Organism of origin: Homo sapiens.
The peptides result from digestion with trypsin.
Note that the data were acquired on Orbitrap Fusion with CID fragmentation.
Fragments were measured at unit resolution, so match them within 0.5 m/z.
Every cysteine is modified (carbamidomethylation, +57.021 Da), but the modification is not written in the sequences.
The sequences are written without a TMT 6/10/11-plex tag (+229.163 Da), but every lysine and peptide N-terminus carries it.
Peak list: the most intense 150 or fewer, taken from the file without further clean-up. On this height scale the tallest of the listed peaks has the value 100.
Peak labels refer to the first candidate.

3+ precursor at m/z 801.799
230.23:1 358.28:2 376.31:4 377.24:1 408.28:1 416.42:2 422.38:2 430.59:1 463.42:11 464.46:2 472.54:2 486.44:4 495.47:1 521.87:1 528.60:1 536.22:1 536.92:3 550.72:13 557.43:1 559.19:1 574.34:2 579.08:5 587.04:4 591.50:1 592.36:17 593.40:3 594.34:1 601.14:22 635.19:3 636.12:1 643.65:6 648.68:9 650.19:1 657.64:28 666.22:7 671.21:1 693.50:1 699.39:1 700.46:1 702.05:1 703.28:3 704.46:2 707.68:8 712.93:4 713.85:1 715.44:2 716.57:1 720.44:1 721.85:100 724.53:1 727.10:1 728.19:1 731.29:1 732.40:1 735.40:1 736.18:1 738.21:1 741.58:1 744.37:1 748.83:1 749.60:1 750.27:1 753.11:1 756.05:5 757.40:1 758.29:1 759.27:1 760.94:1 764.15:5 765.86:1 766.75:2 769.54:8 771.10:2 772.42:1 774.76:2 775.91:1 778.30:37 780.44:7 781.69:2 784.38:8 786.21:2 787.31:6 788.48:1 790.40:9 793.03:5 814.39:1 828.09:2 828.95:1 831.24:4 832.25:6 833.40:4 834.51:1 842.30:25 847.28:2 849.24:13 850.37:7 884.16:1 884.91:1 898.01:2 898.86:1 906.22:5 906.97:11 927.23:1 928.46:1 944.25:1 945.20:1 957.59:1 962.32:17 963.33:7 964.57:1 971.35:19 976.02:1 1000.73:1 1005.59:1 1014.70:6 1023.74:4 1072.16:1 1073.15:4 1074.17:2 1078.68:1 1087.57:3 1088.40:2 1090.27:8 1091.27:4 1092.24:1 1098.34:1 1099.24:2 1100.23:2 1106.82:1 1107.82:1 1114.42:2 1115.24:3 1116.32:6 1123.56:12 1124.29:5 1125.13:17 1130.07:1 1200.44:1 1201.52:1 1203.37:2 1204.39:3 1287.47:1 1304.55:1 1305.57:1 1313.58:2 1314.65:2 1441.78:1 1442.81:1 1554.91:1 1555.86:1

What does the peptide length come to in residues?
A total of 14 residues.

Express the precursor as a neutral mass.
Neutral mass: 2402.375 Da; formula: (m/z − 1.00728) × 3.

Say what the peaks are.
y2 +SK (463.42), y3 +E (592.36), y5 +QE (849.24), y6 +L (962.32), y7 +Q (1090.27), y8 +L (1203.37), y13++ (1023.74), b4 (971.35), b5++ +Q (550.72), b6++ +T (601.14), b7 +L (1313.58), b7++ (657.64), b8++ +Q (721.85), b9++ +L (778.30), b10++ +Q (842.30), b11++ +E (906.97), y4-H2O (703.28), y5-H2O (831.24), y5-NH3 (832.25), b7-NH3++ or b7-H2O++ (648.68), y2 iso1 (464.46), y3 iso1 (593.40), y5-NH3 iso1 (833.40), y5 iso1 (850.37), y6 iso1 (963.33), y7 iso1 (1091.27), b7 iso1 (1314.65)

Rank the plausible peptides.
QKQQQTLQLQEESK, probability 99%

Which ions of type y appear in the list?
y2, y3, y5, y6, y7, y8 and y13.

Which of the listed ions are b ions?
b4, b5, b6, b7, b8, b9, b10 and b11.

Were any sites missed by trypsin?
1: after K2.

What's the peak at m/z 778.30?
Peak at m/z 778.30, assigned b9++: the first 9 residues (QKQQQTLQL), charge 2+.